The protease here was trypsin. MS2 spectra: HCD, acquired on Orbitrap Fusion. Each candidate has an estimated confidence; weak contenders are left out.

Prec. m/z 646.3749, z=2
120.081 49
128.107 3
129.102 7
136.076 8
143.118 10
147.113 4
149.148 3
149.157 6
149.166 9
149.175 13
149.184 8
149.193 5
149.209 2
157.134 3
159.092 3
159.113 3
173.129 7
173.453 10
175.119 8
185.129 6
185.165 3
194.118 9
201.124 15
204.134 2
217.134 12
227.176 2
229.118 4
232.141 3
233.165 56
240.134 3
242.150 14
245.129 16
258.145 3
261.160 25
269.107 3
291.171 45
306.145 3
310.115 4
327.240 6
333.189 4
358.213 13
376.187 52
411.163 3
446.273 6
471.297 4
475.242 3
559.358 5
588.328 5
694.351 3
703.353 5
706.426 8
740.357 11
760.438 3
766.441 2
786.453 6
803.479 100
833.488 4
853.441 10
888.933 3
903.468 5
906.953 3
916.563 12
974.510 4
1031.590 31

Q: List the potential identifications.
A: {"FIDIPFILTGR": "99%"}

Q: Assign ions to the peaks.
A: 120.081 = immonium F, 175.119 = y1, 201.124 = int ID-CO, 217.134 = int PF-CO, 227.176 = int IL, 229.118 = int ID, 232.141 = y2, 233.165 = a2, 245.129 = int PF, 261.160 = b2, 333.189 = y3, 358.213 = int IPF, 376.187 = b3, 446.273 = y4, 471.297 = int IPFI, 559.358 = y5, 706.426 = y6, 786.453 = y7-NH3, 803.479 = y7, 916.563 = y8, 1031.590 = y9